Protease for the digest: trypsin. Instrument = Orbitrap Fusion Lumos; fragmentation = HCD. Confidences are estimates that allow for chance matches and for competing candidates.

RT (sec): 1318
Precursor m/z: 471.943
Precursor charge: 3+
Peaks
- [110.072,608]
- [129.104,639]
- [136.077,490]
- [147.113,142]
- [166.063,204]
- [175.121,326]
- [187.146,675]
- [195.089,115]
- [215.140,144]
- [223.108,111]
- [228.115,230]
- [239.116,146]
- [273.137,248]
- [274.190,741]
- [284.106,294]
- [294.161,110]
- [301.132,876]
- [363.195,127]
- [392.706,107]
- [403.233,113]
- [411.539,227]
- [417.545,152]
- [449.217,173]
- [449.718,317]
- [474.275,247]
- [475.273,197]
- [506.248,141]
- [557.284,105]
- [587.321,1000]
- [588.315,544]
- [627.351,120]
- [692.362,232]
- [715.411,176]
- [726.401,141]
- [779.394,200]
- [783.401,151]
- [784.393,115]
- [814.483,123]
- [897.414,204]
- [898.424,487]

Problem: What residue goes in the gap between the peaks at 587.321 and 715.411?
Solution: For a gap of 128.090, the match is lysine (K), with residue mass 128.095.

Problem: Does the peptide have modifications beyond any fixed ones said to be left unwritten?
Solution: No, nothing to report.

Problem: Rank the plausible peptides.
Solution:
1. KEITQVKPSEVR (99%)

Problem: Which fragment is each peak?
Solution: [(175.121, "y1"), (274.190, "y2"), (403.233, "y3"), (587.321, "y5"), (294.161, "y5(2+)"), (715.411, "y6"), (814.483, "y7")]

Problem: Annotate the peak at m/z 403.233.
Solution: Peak m/z 403.233 -> y3: the last 3 residues (EVR), charge 1+.

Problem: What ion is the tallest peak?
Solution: The annotation at m/z 587.321 is y5, which stands for the last 5 residues (PSEVR), charge 1+.

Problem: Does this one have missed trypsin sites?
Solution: 1, namely after K1.